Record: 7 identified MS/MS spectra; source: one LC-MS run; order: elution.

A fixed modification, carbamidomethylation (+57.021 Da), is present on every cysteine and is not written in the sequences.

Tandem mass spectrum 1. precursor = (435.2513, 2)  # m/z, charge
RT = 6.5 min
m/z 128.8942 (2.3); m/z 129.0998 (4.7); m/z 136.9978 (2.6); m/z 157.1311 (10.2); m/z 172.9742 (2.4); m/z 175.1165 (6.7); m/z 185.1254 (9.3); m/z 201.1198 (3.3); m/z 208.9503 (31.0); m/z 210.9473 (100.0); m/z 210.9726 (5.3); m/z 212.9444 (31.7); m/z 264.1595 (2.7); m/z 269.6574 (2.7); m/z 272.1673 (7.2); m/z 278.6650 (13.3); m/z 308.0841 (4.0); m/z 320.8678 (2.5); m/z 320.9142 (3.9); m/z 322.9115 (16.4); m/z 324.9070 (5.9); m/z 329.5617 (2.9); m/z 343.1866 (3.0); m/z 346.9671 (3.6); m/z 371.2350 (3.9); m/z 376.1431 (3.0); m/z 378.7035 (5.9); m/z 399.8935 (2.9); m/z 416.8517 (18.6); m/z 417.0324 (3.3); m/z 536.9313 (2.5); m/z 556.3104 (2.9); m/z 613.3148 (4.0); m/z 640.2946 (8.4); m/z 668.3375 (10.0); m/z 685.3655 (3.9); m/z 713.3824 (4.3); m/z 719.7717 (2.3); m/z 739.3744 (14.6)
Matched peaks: 175.12 = y1; 272.17 = y2; 278.67 = y4^2+; 685.37 = y5; 343.19 = y5^2+; 378.70 = y6^2+; 185.13 = b2; 668.34 = y5-NH3; 739.37 = y6-NH3; 157.13 = a2
Peptide: LAEQRPR - firm, 98%
Chemical formula: C36H64N14O11
Error: +0.2 ppm
Residues the ladder does not order: Q4-R5

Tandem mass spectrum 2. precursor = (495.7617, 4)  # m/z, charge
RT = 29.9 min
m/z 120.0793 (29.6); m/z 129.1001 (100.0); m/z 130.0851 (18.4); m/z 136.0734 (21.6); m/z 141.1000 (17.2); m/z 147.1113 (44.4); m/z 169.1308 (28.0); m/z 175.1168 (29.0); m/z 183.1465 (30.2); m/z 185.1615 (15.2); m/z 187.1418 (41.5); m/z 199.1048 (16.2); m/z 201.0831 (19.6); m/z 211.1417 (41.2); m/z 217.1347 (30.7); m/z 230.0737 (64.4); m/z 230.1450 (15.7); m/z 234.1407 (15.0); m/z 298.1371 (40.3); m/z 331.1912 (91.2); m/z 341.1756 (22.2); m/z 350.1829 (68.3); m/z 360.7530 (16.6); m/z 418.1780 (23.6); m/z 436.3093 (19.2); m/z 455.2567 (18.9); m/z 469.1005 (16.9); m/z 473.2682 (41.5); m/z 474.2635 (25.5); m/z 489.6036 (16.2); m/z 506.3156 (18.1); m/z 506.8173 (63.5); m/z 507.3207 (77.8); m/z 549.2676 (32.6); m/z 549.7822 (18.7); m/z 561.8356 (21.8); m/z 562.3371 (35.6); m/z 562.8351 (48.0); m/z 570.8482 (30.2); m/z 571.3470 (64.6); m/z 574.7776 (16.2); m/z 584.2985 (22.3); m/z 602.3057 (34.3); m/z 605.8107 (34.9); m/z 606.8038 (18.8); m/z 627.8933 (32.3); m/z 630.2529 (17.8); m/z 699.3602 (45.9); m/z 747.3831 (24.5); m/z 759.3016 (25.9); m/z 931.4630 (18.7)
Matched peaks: 147.11 = y1; 234.14 = y2; 331.19 = y3; 473.27 = y5; 602.31 = y6; 699.36 = y7; 350.18 = y7^2+; 418.18 = b3; 630.25 = b5; 759.30 = b6; 549.27 = b9^2+; 605.81 = b10^2+; 129.10 = y1-H2O; 130.09 = y1-NH3; 455.26 = y5-H2O; 584.30 = y6-H2O; 341.18 = y7-H2O^2+; 201.08 = b3-NH3^2+; 298.14 = int. APE
Peptide: M[Oxidation]RNPDEKPLIAPEAAPSK - firm, 99%
Chemical formula: C85H142N24O28S
Error: +1.6 ppm
Residues the ladder does not order: M1-N3, P4-D5, K7-L9

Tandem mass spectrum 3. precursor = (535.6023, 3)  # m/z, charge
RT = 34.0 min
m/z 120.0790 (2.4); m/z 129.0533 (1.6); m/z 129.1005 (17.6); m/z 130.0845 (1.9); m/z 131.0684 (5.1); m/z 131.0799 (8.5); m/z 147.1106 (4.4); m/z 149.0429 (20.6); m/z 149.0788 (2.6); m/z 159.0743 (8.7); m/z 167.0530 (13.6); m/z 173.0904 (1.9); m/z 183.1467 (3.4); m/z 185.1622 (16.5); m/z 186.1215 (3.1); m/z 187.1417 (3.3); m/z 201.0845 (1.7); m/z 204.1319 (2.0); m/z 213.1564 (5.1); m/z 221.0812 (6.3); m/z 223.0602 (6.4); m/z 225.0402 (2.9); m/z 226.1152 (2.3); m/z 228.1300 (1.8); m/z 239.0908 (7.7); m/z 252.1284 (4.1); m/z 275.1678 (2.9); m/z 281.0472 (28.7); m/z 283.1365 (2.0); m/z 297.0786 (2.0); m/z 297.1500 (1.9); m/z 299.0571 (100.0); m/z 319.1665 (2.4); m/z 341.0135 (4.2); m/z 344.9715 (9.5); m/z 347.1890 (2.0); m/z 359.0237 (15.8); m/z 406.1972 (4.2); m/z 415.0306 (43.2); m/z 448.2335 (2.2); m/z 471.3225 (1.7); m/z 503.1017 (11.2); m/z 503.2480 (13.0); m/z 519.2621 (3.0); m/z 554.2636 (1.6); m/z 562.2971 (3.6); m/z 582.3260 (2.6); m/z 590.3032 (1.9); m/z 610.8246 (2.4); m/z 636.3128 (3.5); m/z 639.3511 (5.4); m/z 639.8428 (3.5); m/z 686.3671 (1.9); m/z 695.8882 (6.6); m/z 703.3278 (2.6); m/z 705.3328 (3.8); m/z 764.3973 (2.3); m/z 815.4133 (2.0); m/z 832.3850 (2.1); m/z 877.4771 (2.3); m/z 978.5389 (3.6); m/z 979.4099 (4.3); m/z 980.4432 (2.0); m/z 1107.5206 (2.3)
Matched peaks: 319.17 = y3; 406.20 = y4; 503.25 = y5; 252.13 = y5^2+; 703.33 = y7; 832.39 = y8; 1107.52 = y10; 554.26 = y10^2+; 159.07 = b2; 131.08 = a2; 120.08 = immonium F
Peptide: SAEPIKFEAEPSSGR - good, 90%
Chemical formula: C69H109N19O25
Error: +0.5 ppm
Residues the ladder does not order: S1-A2, E3-I5, K6-F7, A9-E10, S13-R15

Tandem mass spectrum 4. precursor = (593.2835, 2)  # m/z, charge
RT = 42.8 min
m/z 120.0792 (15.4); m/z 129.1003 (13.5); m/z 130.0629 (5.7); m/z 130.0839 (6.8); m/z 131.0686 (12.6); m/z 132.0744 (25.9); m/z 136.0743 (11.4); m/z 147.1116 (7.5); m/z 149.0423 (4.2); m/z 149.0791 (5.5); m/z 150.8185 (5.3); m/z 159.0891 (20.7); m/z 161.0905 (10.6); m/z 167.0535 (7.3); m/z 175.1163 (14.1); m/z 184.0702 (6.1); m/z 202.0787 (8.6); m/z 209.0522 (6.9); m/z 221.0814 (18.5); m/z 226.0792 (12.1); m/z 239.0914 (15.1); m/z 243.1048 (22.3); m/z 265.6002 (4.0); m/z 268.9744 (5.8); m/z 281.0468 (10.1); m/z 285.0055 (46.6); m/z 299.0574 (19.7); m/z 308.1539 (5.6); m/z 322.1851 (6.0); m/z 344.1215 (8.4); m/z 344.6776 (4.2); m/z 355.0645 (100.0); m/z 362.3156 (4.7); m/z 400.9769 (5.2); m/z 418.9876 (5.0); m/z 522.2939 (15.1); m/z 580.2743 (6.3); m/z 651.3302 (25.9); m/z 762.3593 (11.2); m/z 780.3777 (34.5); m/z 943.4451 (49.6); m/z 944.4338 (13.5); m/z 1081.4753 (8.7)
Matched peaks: 175.12 = y1; 322.19 = y2; 522.29 = y4; 651.33 = y5; 780.38 = y6; 943.45 = y7; 243.10 = b2; 762.36 = y6-H2O; 226.08 = b2-NH3; 120.08 = immonium F; 136.07 = immonium Y
Peptide: NQYEESLFR - firm, 99%
Chemical formula: C52H76N14O18
Error: +5.3 ppm
Residues the ladder does not order: N1-Q2, S6-L7

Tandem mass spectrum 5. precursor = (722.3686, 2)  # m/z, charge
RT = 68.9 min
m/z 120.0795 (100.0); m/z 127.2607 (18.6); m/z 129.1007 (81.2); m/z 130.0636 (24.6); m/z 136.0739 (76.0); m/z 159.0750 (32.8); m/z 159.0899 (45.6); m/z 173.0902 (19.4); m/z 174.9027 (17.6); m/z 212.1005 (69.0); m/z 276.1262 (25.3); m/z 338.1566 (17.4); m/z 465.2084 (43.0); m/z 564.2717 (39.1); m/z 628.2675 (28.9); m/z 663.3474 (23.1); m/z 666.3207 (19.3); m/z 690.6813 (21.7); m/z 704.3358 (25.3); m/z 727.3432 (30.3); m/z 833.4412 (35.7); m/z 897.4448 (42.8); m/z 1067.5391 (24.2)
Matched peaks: 465.21 = y4; 628.27 = y5; 727.34 = y6; 897.44 = y8; 1067.54 = y10; 159.08 = b2; 129.10 = y1-H2O; 564.27 = y5-CH4SO; 833.44 = y8-CH4SO; 212.10 = b3-H2O; 120.08 = immonium F; 136.07 = immonium Y
Peptide: ASAFGLGLVYGNM[Oxidation]K - good, 90%
Chemical formula: C65H102N16O19S
Error: -0.1 ppm
Residues the ladder does not order: A1-S2, A3-F4, G5-L6, G7-L8, G11-K14

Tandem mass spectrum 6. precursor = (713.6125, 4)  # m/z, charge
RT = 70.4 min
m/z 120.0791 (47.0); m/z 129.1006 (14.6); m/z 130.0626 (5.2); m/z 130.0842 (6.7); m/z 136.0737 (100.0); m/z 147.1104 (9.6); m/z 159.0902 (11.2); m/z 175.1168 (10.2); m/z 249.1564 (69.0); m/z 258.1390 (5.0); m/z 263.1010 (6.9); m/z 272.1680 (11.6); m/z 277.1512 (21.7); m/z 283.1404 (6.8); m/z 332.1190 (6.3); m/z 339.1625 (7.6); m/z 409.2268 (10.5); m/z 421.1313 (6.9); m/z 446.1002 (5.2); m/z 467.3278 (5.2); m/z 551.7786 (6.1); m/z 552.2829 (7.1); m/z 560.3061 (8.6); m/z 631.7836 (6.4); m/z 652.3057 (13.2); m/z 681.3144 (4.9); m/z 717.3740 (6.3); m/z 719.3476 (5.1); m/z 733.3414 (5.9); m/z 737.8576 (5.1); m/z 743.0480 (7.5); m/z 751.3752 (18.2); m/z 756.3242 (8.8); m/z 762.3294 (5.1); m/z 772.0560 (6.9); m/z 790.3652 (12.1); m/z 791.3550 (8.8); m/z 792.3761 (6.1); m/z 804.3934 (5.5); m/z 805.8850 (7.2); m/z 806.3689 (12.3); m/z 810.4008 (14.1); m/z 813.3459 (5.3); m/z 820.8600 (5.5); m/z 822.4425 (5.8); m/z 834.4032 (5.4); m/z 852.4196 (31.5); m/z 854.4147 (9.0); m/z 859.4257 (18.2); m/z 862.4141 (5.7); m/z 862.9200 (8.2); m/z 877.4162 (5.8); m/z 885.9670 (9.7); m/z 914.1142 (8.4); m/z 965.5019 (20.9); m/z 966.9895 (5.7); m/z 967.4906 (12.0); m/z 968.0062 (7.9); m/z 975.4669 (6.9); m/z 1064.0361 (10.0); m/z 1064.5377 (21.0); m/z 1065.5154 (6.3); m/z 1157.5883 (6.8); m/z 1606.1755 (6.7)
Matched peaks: 175.12 = y1; 272.17 = y2; 409.23 = y3; 652.31 = y5; 751.38 = y6; 852.42 = y7; 965.50 = y8; 551.78 = y9^2+; 966.99 = y16^2+; 1064.04 = y18^2+; 277.15 = b2; 1157.59 = b20^2+; 772.06 = b20^3+; 834.40 = y7-H2O; 249.16 = a2; 263.10 = int. FD; 120.08 = immonium F; 136.07 = immonium Y; 552.28 = y9^2+ isotope; 967.49 = y16^2+ isotope; 1064.54 = y18^2+ isotope
Peptide: LYFDSVGHYSRPDVLHLTVNEHPR - good, 90%
Chemical formula: C129H191N37O37
Error: +0.3 ppm
Residues the ladder does not order: L1-Y2, F3-V6, G7-H8, Y9-L15

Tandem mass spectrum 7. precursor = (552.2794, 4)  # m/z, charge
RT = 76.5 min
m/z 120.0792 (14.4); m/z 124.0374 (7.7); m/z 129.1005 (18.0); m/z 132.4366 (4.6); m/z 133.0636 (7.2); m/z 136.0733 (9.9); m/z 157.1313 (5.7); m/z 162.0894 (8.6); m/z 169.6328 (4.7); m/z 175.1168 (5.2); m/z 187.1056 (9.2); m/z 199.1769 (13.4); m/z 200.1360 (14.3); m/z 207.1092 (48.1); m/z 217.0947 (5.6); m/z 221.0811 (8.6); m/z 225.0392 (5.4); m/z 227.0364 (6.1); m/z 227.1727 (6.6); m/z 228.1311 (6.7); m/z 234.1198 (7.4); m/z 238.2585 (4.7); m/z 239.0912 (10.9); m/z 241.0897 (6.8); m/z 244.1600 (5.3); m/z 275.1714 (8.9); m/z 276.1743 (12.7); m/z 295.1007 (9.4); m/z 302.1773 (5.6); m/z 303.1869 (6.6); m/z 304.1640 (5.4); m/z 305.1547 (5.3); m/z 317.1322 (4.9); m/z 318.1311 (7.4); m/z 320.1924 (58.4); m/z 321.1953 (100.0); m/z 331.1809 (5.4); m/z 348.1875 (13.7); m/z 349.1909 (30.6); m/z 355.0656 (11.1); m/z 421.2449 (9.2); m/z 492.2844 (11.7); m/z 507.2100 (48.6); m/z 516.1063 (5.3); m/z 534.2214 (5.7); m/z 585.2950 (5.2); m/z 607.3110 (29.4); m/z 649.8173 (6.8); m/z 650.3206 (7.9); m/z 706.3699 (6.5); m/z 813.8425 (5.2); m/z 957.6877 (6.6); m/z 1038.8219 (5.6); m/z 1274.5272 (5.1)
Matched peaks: 175.12 = y1; 421.24 = y3; 492.28 = y4; 607.31 = y5; 304.16 = y5^2+; 706.37 = y6; 227.17 = b2; 585.30 = b10^2+; 649.82 = b11^2+; 305.15 = y2-NH3; 199.18 = a2; 120.08 = immonium F; 650.32 = b11^2+ isotope
Peptide: ILSQDKEHFAEMAVDAVFR - good, 90%
Chemical formula: C98H152N26O30S
Error: -0.2 ppm
Residues the ladder does not order: S3-A10, M12-A13, V17-F18

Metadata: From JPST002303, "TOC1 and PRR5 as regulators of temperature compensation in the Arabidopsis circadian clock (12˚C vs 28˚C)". The sample was prepared from Arabidopsis thaliana. Proteolytic enzyme: trypsin. Precursors were fragmented using HCD; instrument: Orbitrap Exploris 480.